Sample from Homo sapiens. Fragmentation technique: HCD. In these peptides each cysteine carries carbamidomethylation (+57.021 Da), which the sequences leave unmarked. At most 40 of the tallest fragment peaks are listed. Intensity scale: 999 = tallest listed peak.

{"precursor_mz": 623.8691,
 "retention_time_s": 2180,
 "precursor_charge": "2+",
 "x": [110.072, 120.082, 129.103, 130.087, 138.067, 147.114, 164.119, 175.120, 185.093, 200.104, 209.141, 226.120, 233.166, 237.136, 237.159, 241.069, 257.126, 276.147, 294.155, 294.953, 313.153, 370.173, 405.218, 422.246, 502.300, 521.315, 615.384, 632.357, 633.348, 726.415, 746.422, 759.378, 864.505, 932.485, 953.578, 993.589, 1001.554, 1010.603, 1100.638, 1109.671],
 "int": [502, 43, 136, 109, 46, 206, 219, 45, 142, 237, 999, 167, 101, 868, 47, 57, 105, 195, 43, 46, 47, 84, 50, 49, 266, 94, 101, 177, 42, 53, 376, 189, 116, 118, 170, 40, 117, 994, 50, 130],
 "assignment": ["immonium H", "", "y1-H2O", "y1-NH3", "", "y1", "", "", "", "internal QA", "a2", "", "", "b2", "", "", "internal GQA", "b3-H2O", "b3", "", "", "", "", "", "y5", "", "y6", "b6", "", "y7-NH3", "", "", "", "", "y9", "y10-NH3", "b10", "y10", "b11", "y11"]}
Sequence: HVGPLQIGQAVK (99%)
Formula: C56H95N17O15
Calculated monoisotopic mass: 1245.7194 Da
Intensity explained: 73%
Protein match: E3 ubiquitin-protein ligase TRIM32 (TRIM32, Q13049)
Organism: Homo sapiens
Order not fixed by the main ion series: P4-Q6, G8-A10